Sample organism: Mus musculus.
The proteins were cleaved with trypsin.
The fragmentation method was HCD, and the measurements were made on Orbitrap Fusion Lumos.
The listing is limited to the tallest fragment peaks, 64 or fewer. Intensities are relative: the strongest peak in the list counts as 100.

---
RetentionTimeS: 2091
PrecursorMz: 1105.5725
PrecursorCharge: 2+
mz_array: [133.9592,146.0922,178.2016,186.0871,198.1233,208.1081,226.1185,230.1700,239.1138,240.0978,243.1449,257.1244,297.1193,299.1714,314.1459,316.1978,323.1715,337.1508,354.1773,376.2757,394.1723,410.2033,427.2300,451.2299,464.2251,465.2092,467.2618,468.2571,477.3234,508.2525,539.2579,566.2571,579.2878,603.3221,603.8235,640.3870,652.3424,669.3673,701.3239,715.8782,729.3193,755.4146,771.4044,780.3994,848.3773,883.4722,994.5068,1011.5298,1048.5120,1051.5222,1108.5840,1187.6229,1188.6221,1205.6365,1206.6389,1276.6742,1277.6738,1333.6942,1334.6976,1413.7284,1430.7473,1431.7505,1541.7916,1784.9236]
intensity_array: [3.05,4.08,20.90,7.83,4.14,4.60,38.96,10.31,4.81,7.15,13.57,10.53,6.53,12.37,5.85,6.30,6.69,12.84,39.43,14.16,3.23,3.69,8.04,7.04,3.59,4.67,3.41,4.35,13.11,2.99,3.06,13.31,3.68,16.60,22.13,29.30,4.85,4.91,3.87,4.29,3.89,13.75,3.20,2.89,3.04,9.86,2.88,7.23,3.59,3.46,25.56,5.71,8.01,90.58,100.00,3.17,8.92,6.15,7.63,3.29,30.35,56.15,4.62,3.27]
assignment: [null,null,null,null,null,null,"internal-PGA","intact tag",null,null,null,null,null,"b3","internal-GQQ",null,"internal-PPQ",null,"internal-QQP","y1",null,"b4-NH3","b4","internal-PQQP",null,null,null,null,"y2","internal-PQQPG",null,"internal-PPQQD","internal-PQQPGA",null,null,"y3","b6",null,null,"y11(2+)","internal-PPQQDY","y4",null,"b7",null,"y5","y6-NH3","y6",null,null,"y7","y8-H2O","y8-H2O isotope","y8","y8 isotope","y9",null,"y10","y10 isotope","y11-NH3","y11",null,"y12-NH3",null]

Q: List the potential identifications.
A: IGQQPQQPGAPPQQDYTK[TMT6plex]
Est. probability: 0.99
Lower-ranked matches: -

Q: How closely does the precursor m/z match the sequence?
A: Theoretical m/z = 1105.5738, thus error = -1.2 ppm.